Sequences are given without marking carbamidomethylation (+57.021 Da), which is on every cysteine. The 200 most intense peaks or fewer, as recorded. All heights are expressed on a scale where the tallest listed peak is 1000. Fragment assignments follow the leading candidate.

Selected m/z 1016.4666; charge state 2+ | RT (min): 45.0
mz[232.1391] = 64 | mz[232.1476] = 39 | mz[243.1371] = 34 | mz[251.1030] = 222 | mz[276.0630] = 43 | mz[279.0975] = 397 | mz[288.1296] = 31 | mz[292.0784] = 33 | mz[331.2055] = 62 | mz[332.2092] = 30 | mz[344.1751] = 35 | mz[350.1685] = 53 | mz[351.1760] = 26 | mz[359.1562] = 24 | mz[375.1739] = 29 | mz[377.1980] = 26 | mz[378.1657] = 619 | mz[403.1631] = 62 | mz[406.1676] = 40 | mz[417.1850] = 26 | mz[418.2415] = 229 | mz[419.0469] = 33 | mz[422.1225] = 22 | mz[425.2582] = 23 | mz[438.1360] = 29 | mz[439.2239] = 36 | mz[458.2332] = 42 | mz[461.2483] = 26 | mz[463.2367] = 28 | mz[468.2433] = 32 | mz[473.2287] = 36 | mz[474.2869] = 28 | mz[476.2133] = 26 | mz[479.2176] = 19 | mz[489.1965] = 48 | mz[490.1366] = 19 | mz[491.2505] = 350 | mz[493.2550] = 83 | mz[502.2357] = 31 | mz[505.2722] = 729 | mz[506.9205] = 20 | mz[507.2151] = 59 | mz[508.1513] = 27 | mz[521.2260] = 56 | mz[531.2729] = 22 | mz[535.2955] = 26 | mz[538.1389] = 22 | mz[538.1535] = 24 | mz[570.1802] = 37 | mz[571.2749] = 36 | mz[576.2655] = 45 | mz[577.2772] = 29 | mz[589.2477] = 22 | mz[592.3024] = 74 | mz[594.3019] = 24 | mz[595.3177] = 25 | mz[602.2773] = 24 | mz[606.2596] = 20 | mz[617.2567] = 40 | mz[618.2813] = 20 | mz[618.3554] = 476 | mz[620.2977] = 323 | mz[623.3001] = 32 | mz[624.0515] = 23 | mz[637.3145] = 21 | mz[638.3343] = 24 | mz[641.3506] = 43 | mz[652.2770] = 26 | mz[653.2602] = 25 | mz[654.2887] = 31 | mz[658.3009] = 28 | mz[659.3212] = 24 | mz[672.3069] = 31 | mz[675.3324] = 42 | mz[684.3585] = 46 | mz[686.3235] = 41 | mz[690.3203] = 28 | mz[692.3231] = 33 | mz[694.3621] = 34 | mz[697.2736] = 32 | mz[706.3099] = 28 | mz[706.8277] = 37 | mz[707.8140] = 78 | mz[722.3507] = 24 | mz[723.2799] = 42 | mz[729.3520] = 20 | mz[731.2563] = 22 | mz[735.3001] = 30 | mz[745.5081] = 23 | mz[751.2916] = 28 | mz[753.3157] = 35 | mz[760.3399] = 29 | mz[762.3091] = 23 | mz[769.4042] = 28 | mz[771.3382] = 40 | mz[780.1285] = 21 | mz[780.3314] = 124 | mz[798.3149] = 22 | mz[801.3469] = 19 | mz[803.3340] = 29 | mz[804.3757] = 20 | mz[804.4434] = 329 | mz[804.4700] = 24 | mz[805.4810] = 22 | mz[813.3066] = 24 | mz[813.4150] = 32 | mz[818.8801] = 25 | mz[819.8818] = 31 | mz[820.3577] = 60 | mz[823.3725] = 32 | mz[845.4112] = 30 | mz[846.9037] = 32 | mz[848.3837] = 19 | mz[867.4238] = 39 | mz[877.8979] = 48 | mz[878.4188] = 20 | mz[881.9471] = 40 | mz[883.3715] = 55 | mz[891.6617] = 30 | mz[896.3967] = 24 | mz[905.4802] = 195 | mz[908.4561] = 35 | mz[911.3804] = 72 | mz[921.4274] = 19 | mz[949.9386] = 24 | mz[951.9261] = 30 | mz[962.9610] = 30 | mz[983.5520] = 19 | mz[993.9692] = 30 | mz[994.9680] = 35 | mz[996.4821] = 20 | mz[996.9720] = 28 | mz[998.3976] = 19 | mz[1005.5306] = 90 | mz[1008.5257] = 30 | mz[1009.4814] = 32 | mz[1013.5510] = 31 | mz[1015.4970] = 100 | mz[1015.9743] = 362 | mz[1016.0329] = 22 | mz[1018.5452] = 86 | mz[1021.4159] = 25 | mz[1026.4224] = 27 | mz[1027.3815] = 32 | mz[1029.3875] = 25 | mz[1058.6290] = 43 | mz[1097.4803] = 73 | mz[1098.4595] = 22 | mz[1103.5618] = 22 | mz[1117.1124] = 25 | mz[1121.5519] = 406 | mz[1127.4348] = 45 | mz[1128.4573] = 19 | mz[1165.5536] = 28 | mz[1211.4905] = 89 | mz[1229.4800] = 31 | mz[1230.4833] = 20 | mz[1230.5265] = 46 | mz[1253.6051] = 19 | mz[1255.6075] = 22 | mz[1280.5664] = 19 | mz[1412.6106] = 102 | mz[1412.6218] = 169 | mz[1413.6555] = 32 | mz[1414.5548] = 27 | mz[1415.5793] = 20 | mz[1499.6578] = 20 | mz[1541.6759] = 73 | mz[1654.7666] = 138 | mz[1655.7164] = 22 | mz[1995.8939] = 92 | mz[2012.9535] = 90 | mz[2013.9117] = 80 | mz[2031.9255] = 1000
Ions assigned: y2+ +GR (232.14) | y3+ +V (331.21) | y4+ +S (418.24) | y5+ +S (505.27) | y6+ +I (618.36) | y7+ +W (804.44) | y8+ +T (905.48) | y10+ +DT (1121.55) | y12+ +CM (1412.62) | y12++ (706.83) | y13+ +E (1541.68) | y13++ (771.34) | y14+ +L (1654.77) | b2+ +DY (279.10) | b3+ +V (378.17) | b4+ +L (491.25) | b5+ +E (620.30) | b6+ +C (780.33) | b7+ +M (911.38) | b9+ +DT (1127.43) | b11+ +TW (1414.55) | y10-H2O+ (1103.56) | y11-NH3++ (618.28) | y14-H2O++ (818.88) | y16-H2O++ (949.94) | b5-H2O+ (602.28) | b6-H2O+ (762.31) | a2+ (251.10) | a3+ (350.17) | a7+ (883.37) | p+ (2031.93) | internal CM (292.08) | internal LEC (403.16) | internal VLEC (502.24) | internal CMDT (508.15) | y3+ 13C (332.21)
Sequence: DYVLECMDTTWISSVGR (confidence 99%)
Chemical formula: C87H134N22O30S2
Calculated monoisotopic mass: 2030.9078 Da
Error: +5.4 ppm
Intensity explained: 56%
Protein match: GDP-perosamine synthase (per, Q9A9H3)
Residues: 20-36
Protein's organism: Caulobacter vibrioides
Observed mass: 2030.919 Da
Residues the ladder does not order: D1-Y2, D8-T9, G16-R17

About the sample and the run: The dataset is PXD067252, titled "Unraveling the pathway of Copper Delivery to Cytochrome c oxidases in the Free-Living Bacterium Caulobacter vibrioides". The sample was sourced from Caulobacter vibrioides NA1000. Experimental condition: strain: NA1000; material: whole cells. Proteins were cut into peptides with trypsin. Run on timsTOF Pro.